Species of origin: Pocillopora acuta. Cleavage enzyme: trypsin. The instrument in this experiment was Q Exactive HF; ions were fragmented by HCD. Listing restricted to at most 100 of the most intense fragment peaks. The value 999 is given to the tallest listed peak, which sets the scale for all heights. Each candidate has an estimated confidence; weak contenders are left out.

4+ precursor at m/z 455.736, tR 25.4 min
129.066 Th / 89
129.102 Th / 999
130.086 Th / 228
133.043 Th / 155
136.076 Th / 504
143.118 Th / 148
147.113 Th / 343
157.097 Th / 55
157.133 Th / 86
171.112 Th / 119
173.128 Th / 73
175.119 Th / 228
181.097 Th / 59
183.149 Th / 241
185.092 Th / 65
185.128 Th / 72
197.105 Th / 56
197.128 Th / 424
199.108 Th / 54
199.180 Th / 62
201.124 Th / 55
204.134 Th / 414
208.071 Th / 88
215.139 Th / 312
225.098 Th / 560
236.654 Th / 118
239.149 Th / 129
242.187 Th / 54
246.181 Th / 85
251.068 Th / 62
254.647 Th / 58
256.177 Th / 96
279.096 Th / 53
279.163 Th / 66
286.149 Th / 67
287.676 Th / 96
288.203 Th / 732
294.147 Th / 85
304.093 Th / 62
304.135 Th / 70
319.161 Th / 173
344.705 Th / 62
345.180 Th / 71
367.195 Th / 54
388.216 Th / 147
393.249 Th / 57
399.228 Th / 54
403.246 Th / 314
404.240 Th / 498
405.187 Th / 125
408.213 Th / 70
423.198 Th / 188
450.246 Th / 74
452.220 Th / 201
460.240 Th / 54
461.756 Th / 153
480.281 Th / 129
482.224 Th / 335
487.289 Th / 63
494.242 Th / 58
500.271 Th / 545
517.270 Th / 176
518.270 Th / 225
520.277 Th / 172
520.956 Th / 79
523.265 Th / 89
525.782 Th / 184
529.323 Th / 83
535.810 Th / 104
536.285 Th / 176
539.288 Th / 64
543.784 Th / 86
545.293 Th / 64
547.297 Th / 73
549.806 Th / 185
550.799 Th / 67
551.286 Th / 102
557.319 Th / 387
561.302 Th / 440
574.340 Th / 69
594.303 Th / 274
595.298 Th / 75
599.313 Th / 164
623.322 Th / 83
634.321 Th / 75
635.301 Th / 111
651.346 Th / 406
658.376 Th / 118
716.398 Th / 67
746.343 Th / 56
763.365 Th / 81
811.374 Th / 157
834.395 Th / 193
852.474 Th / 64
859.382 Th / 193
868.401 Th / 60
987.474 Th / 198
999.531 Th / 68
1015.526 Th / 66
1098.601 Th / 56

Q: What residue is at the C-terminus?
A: The residue is lysine (K).

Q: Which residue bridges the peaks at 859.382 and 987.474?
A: For a gap of 128.092, the match is lysine (K), with residue mass 128.095.

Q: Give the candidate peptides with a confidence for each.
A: SHPTISPIKDYVYDGK
Probability: 0.99
Other candidates: none

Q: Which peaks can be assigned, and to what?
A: y1 +K at 147.11; y2 +G at 204.13; y3 +D at 319.16; y4 +Y at 482.22; y7 +DYV at 859.38; y8 +K at 987.47; y8^2+ at 494.24; y10^2+ +PI at 599.31; b2 +SH at 225.10; b4 +PT at 423.20; b5 +I at 536.29; b6 +S at 623.32; y1-H2O at 129.10; y1-NH3 at 130.09; b4-H2O at 405.19; b5-H2O at 518.27; a2 at 197.11; int. IKDY at 520.28; int. PIKDYV at 716.40; immonium Y at 136.08

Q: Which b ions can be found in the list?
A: b2, b4, b5 and b6.

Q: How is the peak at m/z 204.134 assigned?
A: The ion observed at m/z 204.134 is y2. It represents the last 2 residues (GK), charge 1+.